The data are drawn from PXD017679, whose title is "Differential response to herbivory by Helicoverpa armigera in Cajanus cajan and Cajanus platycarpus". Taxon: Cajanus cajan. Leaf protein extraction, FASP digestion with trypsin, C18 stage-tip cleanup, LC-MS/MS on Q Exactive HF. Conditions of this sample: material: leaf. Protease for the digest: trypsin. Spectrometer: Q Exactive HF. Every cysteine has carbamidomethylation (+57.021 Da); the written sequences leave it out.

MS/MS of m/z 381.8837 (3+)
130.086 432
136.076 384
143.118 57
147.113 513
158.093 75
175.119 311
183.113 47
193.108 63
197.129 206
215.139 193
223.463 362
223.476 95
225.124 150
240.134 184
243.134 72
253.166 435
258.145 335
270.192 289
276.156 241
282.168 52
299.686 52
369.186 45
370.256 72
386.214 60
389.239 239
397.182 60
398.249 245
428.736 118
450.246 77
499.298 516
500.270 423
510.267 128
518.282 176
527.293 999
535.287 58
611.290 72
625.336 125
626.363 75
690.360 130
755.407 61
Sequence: LRQEVELEK
Estimated confidence: very strong
Calculated monoisotopic mass: 1142.6295 Da
Explained intensity: 68%
Bond coverage: 7 of 8
Species: Cajanus cajan
Precursor neutral mass: 1142.629 Da
Stretches of unproven order: L1-R2
Fragment ions:
y1: 147.113
y2: 276.156
y3: 389.239
y4: 518.282
b2: 270.192
b3: 398.249
b4: 527.293
b5: 626.363
b6: 755.407
y1-NH3: 130.086
y2-H2O: 258.145
y4-H2O: 500.270
b2-NH3: 253.166
b4-NH3: 510.267
a3: 370.256
a4: 499.298
int(EL-CO): 215.139
int(EL-H2O): 225.124
int(EL): 243.134